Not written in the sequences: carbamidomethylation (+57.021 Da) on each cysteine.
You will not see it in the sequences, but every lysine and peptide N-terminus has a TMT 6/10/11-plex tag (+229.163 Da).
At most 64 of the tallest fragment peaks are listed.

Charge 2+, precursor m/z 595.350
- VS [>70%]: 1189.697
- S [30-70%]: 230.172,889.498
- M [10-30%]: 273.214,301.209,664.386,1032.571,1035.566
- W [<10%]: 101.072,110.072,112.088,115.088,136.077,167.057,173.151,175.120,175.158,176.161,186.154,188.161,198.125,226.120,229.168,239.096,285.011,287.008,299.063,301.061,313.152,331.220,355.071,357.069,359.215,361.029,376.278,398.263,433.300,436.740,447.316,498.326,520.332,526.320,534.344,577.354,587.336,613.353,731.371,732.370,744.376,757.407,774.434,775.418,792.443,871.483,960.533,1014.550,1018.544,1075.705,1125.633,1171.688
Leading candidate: APQSGSGK [99%]
Modifications: only the fixed ones | Elemental formula: C45[13C]8H90N12[15N]2O16 | Calculated mass: 1188.6868 Da | Explained intensity: 70% | Backbone bonds with an ion: 7 of 7 | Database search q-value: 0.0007 | Source protein: RNA polymerase sigma factor RpoD (rpoD, A0AAE5ZF55) | Species: Cupriavidus necator | Precursor neutral mass: 1188.685 Da | Order not fixed by the main ion series: none
Annotation: 101.072 [Q immonium], 230.172 [tag ion], 273.214 [a1], 301.209 [b1], 313.152 [int(PQS)], 376.278 [y1], 398.263 [b2], 433.300 [y2], 436.740 [y7-NH3++], 498.326 [a3], 520.332 [y3], 526.320 [b3], 577.354 [y4], 613.353 [b4], 664.386 [y5], 757.407 [b6], 774.434 [y6-H2O], 775.418 [y6-NH3], 792.443 [y6], 871.483 [y7-H2O], 889.498 [y7], 1189.697 [precursor]

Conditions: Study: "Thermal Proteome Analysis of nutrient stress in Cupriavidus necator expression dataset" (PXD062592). Sample source (organism): Cupriavidus necator H16. Enzymatic digestion was performed using trypsin. Spectra from Q Exactive. These are deconvoluted peaks, so an ion of higher charge, the precursor included, can appear at its 1+ m/z.